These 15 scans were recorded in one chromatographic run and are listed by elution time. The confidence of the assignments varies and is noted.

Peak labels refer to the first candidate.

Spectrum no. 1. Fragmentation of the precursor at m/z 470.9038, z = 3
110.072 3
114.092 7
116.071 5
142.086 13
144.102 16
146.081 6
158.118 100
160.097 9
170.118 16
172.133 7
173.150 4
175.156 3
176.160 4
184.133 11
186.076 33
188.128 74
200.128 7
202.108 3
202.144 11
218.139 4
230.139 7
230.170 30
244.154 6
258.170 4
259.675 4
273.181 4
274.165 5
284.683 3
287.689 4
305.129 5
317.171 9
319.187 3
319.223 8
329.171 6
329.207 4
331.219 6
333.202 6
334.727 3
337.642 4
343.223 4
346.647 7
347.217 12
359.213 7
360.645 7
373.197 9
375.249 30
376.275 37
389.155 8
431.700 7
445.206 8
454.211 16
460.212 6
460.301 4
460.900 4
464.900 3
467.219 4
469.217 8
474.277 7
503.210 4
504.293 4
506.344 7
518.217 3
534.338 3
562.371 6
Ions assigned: nothing assigned
Assignment: no reliable match

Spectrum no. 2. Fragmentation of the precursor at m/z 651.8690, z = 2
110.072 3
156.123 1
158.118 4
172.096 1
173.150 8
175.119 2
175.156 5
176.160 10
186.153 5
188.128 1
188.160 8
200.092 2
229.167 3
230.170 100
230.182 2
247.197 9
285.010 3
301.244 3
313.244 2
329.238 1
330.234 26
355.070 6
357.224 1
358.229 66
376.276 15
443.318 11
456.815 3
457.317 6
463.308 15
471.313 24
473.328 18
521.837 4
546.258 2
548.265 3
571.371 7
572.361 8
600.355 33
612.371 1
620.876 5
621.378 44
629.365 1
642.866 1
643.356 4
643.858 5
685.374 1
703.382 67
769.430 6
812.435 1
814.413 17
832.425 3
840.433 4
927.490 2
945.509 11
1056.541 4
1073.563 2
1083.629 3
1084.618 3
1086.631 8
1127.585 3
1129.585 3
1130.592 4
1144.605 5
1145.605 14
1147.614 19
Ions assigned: whole tag at 230.170, a1 at 330.234, b1 at 358.229, y1 at 376.276, a2 at 443.318, y2 at 463.308, b2 at 471.313, a3 at 572.361, b3 at 600.355, precursor-H2O++ at 642.866, precursor-NH3++ at 643.356, precursor-NH3++ isotope at 643.858, y4-H2O at 685.374, y4 at 703.382, a5 at 812.435, y5-H2O at 814.413, y5 at 832.425, b5 at 840.433, y6-H2O at 927.490, y6 at 945.509
Assignment: [TMT6plex]-QLEE[Dehydrated]ESK[TMT6plex], probability 45% / [TMT6plex]-QLEEE[Dehydrated]SK[TMT6plex], probability 45%

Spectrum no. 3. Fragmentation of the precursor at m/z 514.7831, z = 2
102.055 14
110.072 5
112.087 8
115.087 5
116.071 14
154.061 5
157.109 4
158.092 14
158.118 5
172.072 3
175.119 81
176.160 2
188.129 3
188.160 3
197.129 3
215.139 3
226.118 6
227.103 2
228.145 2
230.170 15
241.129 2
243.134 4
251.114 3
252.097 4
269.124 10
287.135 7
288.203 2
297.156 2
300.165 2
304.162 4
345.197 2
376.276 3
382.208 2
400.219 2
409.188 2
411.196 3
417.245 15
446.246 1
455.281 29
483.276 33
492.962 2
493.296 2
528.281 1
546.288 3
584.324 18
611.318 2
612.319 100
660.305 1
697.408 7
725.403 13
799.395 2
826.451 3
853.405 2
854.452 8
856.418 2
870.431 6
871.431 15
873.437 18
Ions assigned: E immonium at 102.055, R-NH3 immonium at 112.087, y1-H2O at 157.109, y1-NH3 at 158.092, y1 at 175.119, internal EI-CO at 215.139, whole tag at 230.170, internal EI at 243.134, y2-NH3 at 287.135, y2 at 304.162, y3-NH3 at 400.219, y3 at 417.245, a3 at 455.281, b3 at 483.276, y4-H2O at 528.281, y4 at 546.288, a4 at 584.324, b4 at 612.319, a5 at 697.408, b5 at 725.403, a6 at 826.451, b6 at 854.452
Assignment: [TMT6plex]-D[Dehydrated]GVEIER, probability 80% / something else, probability 20%

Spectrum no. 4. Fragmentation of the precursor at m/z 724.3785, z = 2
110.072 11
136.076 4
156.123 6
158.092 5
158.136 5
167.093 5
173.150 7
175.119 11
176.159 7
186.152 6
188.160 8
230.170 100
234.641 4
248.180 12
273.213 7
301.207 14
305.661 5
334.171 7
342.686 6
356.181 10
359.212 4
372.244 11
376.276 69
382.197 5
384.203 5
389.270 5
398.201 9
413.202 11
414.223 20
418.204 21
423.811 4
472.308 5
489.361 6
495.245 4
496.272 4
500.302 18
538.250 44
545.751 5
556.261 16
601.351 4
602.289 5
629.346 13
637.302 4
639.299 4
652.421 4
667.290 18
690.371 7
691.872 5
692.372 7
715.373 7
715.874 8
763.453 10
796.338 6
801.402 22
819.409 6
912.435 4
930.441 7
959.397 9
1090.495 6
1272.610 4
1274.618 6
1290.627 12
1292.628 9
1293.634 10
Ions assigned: Y immonium at 136.076, whole tag at 230.170, a1 at 273.213, b1 at 301.207, b2 at 372.244, y1 at 376.276, a3 at 472.308, y2 at 489.361, b3 at 500.302, a4 at 639.299, y3 at 652.421, b4 at 667.290, precursor-H2O++ at 715.373, precursor-H2O++ isotope at 715.874, y4-H2O at 763.453, b5 at 796.338, y5-H2O at 930.441, b6 at 959.397
Assignment: [TMT6plex]-AAQEEYIK[TMT6plex], carrying a calcium ion in place of two protons (+37.947 Da) at an undetermined site, probability 90%

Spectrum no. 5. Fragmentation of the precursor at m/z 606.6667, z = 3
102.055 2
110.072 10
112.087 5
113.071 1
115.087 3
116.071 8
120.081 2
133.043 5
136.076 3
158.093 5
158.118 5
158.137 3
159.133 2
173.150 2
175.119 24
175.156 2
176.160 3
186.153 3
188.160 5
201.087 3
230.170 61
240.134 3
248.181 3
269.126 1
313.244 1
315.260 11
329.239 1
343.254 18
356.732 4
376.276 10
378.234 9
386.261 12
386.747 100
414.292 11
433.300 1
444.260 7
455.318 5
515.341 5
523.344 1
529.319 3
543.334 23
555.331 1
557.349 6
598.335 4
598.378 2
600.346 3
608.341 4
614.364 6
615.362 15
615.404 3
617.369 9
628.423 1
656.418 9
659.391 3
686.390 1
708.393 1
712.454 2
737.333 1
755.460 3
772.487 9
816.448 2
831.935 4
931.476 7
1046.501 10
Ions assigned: E immonium at 102.055, R-NH3 immonium at 112.087, C(cam) immonium at 133.043, y1-NH3 at 158.093, y1 at 175.119, internal AE at 201.087, whole tag at 230.170, a1 at 315.260, b1 at 343.254, y4-NH3++ at 378.234, y4++ at 386.747, b2 at 414.292, y5++ at 444.260, internal PK[TMT6plex] at 455.318, a3 at 515.341, b3 at 543.334, internal PK[TMT6plex]E[Methyl] at 598.378, a4 at 628.423, b4 at 656.418, y4-NH3 at 755.460, y4 at 772.487, b5 at 816.448, b6 at 931.476, b7 at 1046.501
Assignment: [TMT6plex]-IAELC[Carbamidomethyl]DDPK[TMT6plex]E[Methyl]R, probability 90%
Calculated mass: 1816.9759 Da; Share of listed intensity explained: 68%; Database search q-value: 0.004; From protein: Vinculin (Vcl, Q64727); Order not shown by the fragments: P8-E10

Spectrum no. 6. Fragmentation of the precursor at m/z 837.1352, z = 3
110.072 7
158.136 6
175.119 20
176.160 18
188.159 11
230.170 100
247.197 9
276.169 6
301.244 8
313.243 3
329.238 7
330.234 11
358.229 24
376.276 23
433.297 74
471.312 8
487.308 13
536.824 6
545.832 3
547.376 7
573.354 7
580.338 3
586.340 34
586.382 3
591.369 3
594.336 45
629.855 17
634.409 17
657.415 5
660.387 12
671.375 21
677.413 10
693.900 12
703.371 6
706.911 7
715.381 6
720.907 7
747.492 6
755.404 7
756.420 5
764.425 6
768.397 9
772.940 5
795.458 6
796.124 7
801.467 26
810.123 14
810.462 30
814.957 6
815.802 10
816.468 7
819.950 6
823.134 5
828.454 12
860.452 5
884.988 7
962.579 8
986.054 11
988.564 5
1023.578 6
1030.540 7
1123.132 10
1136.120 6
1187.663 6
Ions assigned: whole tag at 230.170, a1 at 330.234, b1 at 358.229, y1 at 376.276, y2 at 433.297, b2 at 471.312, b5++ at 536.824, b3 at 586.340, b6++ at 594.336, b7++ at 629.855, b8++ at 703.371, b4 at 715.381, precursor-CH4SO+++ at 815.802, y7-NH3 at 988.564, b14-NH3++ at 1030.540, b6 at 1187.663
Assignment: [TMT6plex]-QLDEK[TMT6plex]DAM[Oxidation]VSQ[Deamidated]LSRGK[TMT6plex], probability 80% / [TMT6plex]-QLDEK[TMT6plex]DAM[Oxidation]VSQLSRGK[TMT6plex] at M+1, probability 10%
From protein: Myosin-4 (Myh4, Q5SX39)

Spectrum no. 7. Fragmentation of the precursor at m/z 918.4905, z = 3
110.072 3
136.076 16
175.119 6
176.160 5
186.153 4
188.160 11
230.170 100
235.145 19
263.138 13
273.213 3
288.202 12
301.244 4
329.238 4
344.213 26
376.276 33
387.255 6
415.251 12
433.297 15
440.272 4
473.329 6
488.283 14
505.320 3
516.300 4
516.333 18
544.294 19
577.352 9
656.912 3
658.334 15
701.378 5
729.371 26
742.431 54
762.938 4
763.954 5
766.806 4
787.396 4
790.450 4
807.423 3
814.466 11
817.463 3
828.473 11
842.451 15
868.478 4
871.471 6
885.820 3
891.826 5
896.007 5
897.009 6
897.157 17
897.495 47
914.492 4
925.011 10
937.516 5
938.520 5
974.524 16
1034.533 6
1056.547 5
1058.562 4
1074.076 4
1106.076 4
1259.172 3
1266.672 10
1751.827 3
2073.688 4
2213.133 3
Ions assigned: Y immonium at 136.076, whole tag at 230.170, b1 at 344.213, y1 at 376.276, a2 at 387.255, b2 at 415.251, y2 at 433.297, a3 at 516.300, y3-CH4SO at 516.333, b3 at 544.294, b4 at 658.334, a5 at 701.378, b5 at 729.371, y5-CH4SO at 742.431, b10++ at 763.954, a6 at 814.466, b11++ at 828.473, b6 at 842.451, y6-CH4SO at 871.471, precursor-CH4SO+++ at 897.157, precursor-CH4SO+++ isotope at 897.495, b13++ at 974.524, y7-CH4SO at 1034.533, b8 at 1056.547
Assignment: [TMT6plex]-NAENAIE[Methyl]ALK[TMT6plex]EYEPEM[Oxidation]GK[TMT6plex], probability 80% / [TMT6plex]-NAENAIE[Methyl]ALK[TMT6plex]EYEP[Oxidation]EMGK[TMT6plex], probability 10% / something else, probability 10%

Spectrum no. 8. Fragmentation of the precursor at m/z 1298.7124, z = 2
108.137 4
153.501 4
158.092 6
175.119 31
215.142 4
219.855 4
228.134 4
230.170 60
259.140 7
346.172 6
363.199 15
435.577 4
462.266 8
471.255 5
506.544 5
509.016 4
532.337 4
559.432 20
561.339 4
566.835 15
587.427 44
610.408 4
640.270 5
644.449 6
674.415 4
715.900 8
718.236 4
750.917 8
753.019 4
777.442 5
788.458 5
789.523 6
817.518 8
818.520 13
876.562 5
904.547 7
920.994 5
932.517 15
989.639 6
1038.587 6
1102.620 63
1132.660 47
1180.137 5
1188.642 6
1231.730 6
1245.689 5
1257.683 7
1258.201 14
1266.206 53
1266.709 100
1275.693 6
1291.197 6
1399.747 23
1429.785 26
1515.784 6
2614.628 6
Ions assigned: y1-NH3 at 158.092, y1 at 175.119, internal AVG at 228.134, whole tag at 230.170, y2-NH3 at 259.140, y3-NH3 at 346.172, y3 at 363.199, y4 at 462.266, a1 at 559.432, y5 at 561.339, b1 at 587.427, y6 at 674.415, y7 at 788.458, a3 at 789.523, b3 at 817.518, b3 isotope at 818.520, b4 at 904.547, y9 at 932.517, y11 at 1102.620, b6 at 1132.660, b7 at 1231.730, precursor-CH4SO++ at 1266.206, precursor-CH4SO++ isotope at 1266.709, y14-CH4SO at 1399.747, b9-CH4SO at 1429.785
Assignment: [TMT6plex]-K[TMT6plex]TESIDVM[Oxidation]DAVGSNIVVSTR at M+1, probability 99%
Calculated mass: 2594.3991 Da; Share of listed intensity explained: 77%; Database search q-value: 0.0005; From protein: NADH-ubiquinone oxidoreductase 75 kDa subunit, mitochondrial (Ndufs1, Q91VD9); Order not shown by the fragments: T2-E3, I5-D6, M8-D9, A10-V11, G12-S13, S18-T19

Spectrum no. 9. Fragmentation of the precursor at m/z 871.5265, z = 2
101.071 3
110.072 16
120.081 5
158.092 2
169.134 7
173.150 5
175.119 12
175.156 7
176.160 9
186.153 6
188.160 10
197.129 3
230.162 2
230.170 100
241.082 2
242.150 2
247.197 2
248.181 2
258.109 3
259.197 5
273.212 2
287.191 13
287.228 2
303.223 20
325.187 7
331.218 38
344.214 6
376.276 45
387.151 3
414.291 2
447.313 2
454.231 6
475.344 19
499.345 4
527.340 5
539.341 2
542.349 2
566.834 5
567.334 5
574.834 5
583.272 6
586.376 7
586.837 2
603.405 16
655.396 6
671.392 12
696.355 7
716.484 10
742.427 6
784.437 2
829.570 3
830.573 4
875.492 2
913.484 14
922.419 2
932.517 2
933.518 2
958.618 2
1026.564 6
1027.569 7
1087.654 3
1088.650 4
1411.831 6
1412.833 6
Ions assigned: Q immonium at 101.071, whole tag at 230.170, y1 at 376.276, b2-H2O at 454.231, y2 at 475.344, y3-NH3 at 586.376, y3 at 603.405, y4 at 716.484, b4 at 784.437, y5 at 829.570, b5 at 913.484, y6 at 958.618, b6 at 1026.564
Assignment: [TMT6plex]-E[Dehydrated]MRREILQVK[TMT6plex], probability 80% / something else, probability 20%

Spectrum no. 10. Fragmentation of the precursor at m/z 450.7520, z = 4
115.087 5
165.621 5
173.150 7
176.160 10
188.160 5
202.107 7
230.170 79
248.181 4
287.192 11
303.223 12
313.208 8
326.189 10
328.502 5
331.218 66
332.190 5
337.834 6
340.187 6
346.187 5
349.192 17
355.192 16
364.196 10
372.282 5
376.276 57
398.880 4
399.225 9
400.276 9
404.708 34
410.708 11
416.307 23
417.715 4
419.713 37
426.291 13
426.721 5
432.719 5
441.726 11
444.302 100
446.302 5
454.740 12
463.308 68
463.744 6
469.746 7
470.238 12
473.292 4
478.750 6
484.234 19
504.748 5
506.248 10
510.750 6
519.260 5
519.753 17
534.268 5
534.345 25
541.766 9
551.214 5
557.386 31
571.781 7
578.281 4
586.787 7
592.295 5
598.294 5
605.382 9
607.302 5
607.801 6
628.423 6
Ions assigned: whole tag at 230.170, a1 at 303.223, b1 at 331.218, y1 at 376.276, a2 at 416.307, b2-H2O at 426.291, b2 at 444.302, y2 at 463.308, y7-H2O++ at 469.746, y7-NH3++ at 470.238, y7++ at 478.750, y8-H2O++ at 534.268, y3 at 534.345, b3 at 557.386, y9++ at 586.787, y4 at 605.382, b4 at 628.423
Assignment: [TMT6plex]-TLLASEEAIAASK[TMT6plex] plus a calcium ion in place of two protons (+37.947 Da), site not determined, probability 90%
From protein: Myomesin-1 (Myom1, Q62234)

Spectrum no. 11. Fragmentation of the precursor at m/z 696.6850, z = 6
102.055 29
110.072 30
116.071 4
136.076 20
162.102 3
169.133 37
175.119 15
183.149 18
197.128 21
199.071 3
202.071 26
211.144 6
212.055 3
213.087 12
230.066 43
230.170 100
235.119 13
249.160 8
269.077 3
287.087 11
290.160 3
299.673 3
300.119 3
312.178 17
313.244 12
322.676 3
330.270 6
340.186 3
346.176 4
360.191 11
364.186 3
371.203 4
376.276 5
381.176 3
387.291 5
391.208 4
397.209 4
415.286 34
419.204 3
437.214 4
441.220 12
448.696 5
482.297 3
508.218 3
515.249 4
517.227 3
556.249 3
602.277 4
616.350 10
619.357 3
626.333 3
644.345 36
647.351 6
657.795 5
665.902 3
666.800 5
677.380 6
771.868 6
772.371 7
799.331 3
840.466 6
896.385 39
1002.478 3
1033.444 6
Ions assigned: E immonium at 102.055, H immonium at 110.072, Y immonium at 136.076, y1 at 175.119, whole tag at 230.170, internal SPD at 300.119, y2 at 312.178, b3++ at 322.676, internal EPI at 340.186, internal YIS-H2O at 346.176, internal PVY at 360.191, internal YIS at 364.186, b4++ at 371.203, internal PIEG at 397.209, internal EGLH at 437.214, y3 at 441.220, y7++ at 448.696, y8-H2O++ at 508.218, y8++ at 517.227, y4 at 556.249, y10++ at 602.277, a3 at 616.350, b3-H2O at 626.333, b3 at 644.345, internal PIEGLH at 647.351, y11-H2O++ at 657.795, y11++ at 666.800, y13++ at 771.868, y13++ isotope at 772.371, y6 at 799.331, b5 at 840.466, y7 at 896.385, y8 at 1033.444
Assignment: [TMT6plex]-EGK[Succinyl]PVYISLPHFLHASPDVSEPIEGLHPNEDEHR, probability 35% / something else, probability 65%

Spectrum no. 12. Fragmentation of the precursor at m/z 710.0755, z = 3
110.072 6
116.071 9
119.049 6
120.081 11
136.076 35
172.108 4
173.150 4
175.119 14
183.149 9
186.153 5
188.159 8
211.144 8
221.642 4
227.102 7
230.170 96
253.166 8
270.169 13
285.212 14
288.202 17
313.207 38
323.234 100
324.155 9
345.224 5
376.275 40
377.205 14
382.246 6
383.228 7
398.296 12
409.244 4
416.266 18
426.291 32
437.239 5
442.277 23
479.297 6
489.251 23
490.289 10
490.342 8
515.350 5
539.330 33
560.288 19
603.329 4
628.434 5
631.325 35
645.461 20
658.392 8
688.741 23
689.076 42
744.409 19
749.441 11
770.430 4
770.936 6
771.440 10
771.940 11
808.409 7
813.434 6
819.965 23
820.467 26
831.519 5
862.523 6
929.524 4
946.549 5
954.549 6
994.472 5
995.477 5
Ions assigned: whole tag at 230.170, y3++ at 323.234, internal PPE at 324.155, y1 at 376.275, b1 at 377.205, y5++ at 416.266, b2-CH4SO at 426.291, internal LPPE at 437.239, b2 at 490.289, y2-NH3 at 515.350, y3-NH3 at 628.434, y3 at 645.461, y9++ at 658.392, precursor-CH4SO+++ at 688.741, precursor-CH4SO+++ isotope at 689.076, b5-CH4SO at 749.441, y11++ at 771.440, y11++ isotope at 771.940, b5 at 813.434, y12++ at 819.965, y12++ isotope at 820.467, y5 at 831.519, b6-CH4SO at 862.523, y6-NH3 at 929.524, y6 at 946.549
Assignment: [TMT6plex]-M[Oxidation]LPPEIE[Methyl]LDADLRK[TMT6plex], probability 85% / something else, probability 15%
Calculated mass: 2127.2015 Da; Share of listed intensity explained: 54%; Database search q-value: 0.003; From protein: Titin (Ttn, A2ASS6); Order not shown by the fragments: P4-E5, I6-L8, A10-D11, L12-R13

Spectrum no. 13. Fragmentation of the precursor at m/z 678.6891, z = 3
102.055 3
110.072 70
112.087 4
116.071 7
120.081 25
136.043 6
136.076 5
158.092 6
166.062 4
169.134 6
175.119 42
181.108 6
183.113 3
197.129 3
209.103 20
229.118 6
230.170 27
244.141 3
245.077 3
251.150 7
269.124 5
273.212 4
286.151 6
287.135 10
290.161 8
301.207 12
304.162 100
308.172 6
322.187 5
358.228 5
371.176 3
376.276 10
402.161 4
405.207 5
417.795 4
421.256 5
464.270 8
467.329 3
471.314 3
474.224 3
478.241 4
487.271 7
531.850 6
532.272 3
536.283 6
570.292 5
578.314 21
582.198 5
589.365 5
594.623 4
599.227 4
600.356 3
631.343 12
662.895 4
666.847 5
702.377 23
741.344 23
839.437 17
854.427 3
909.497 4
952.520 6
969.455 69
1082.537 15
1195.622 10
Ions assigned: E immonium at 102.055, H immonium at 110.072, R-NH3 immonium at 112.087, Y immonium at 136.076, y1-NH3 at 158.092, y1 at 175.119, internal HA-CO at 181.108, internal HA at 209.103, internal LD at 229.118, whole tag at 230.170, internal DE at 245.077, internal IH at 251.150, a1 at 273.212, y2-H2O at 286.151, y2-NH3 at 287.135, b1 at 301.207, y2 at 304.162, internal HAV at 308.172, internal IHA at 322.187, y3-NH3 at 402.161, internal IHAV at 421.256, b2 at 464.270, y4 at 532.272, b3 at 578.314, y5 at 631.343, b9++ at 666.847, y6 at 702.377, b4 at 741.344, y7 at 839.437, b5 at 854.427, y8 at 952.520, b6 at 969.455, b7 at 1082.537, b8 at 1195.622
Assignment: [TMT6plex]-AYNM[Dioxidation]LDIIHAVIDER, probability 90%
Calculated mass: 2033.0455 Da; Share of listed intensity explained: 78%; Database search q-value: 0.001; From protein: Propionyl-CoA carboxylase beta chain, mitochondrial (Pccb, Q99MN9); Order not shown by the fragments: I12-D13

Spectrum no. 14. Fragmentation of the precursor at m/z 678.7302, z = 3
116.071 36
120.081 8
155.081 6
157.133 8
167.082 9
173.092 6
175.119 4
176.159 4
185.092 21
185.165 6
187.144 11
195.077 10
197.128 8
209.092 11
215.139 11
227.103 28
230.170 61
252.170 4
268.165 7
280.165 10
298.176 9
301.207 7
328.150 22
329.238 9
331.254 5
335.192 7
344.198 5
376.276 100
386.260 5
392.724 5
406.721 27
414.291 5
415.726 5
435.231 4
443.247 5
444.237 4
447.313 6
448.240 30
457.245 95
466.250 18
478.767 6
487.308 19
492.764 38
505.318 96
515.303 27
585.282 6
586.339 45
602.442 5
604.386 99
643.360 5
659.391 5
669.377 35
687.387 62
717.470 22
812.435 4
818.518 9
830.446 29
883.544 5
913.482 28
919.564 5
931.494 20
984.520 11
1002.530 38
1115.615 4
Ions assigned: internal AT-H2O at 155.081, internal AT at 173.092, internal LT-CO at 187.144, internal LT-H2O at 197.128, internal LT at 215.139, whole tag at 230.170, b1 at 329.238, y1 at 376.276, b2 at 386.260, internal TLVE at 443.247, a3 at 487.308, y2 at 505.318, b3 at 515.303, b4 at 586.339, y3 at 604.386, a5 at 659.391, b5-H2O at 669.377, b5 at 687.387, y4 at 717.470, b6-H2O at 812.435, y5 at 818.518, b6 at 830.446, b7-H2O at 913.482, y6 at 919.564, b7 at 931.494, b8-H2O at 984.520, b8 at 1002.530, b9 at 1115.615
Assignment: [TMT6plex]-VGEATE[Methyl]TALTTLVEK[TMT6plex], probability 90%
Calculated mass: 2033.1662 Da; Share of listed intensity explained: 62%; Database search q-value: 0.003; From protein: Sarcoplasmic/endoplasmic reticulum calcium ATPase 1 (Atp2a1, Q8R429); Order not shown by the fragments: none

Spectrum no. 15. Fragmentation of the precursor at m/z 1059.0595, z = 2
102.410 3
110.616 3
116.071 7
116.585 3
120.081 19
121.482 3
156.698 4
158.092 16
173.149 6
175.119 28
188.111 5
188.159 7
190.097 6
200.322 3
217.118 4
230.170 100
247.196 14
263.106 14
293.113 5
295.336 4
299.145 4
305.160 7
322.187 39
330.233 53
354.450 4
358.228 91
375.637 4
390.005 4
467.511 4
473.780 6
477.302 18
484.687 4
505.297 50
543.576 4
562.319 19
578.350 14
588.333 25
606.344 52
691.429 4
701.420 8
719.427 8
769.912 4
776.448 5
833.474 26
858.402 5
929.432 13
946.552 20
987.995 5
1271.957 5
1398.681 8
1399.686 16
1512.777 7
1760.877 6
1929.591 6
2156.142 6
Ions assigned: F immonium at 120.081, y1-NH3 at 158.092, y1 at 175.119, whole tag at 230.170, internal EY at 293.113, y2-NH3 at 305.160, y2 at 322.187, a1 at 330.233, b1 at 358.228, a2 at 477.302, b2 at 505.297, a3 at 578.350, b3-H2O at 588.333, b3 at 606.344, a4 at 691.429, b4-H2O at 701.420, b4 at 719.427, b5 at 776.448, b6 at 833.474, y6 at 858.402, y7 at 929.432, b7 at 946.552, y12 at 1398.681
Assignment: [TMT6plex]-QFTIGGLLEATEYE[Methyl]FR, probability 45% / [TMT6plex]-QFTIGGLLEATE[Methyl]YEFR, probability 40%
From protein: Titin (Ttn, A2ASS6)

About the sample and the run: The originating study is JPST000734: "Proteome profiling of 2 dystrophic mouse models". The analysed material came from Mus musculus. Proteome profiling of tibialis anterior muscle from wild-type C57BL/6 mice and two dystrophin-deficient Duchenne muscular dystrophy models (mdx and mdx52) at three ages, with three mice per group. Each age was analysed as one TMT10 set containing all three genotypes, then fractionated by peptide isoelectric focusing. Conditions of this sample: strain: C57BL/6 background; material: tibialis anterior muscle; health: mixed: healthy and Duchenne muscular dystrophy models; multiplexed genotypes: wild type, mdx, mdx52 (3 mice each); fraction: IEF fraction 53. The protein sample was treated with trypsin for digestion. Fragmentation by HCD; spectra measured on Q Exactive.